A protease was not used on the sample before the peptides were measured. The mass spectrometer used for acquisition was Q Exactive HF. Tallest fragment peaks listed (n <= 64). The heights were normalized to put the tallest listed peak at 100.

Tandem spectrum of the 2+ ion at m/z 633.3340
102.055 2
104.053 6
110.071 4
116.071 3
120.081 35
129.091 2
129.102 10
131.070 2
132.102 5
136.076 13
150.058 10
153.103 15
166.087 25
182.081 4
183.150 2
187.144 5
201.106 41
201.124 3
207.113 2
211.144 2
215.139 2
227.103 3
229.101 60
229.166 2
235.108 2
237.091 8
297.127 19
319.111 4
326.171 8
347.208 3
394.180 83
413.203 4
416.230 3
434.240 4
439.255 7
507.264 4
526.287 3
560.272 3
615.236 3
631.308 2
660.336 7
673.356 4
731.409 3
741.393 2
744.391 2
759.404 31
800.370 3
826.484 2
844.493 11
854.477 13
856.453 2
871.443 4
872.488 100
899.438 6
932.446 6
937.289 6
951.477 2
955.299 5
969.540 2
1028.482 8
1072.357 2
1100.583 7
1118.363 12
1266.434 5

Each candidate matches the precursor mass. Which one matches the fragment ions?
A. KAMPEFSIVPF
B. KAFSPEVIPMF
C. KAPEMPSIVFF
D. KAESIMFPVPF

Best fit: B
Matched b and y fragment ions: 2 for A, 11 for B, 2 for C and 3 for D.

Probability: 99%
Fragment matches: 102.055 [immonium E], 104.053 [immonium M], 120.081 [immonium F], 166.087 [y1], 183.150 [internal IP-CO], 201.106 [internal PM-CO], 207.113 [internal FS-CO], 211.144 [internal IP], 227.103 [internal PE], 229.101 [internal PM], 235.108 [internal FS], 297.127 [y2], 326.171 [internal PEV], 347.208 [b3], 394.180 [y3], 413.203 [internal SPEV], 416.230 [b4-H2O], 434.240 [b4], 439.255 [internal PEVI], 507.264 [y4], 660.336 [b6], 731.409 [a7], 741.393 [b7-H2O], 759.404 [b7], 844.493 [a8], 854.477 [b8-H2O], 872.488 [b8], 969.540 [b9], 1100.583 [b10]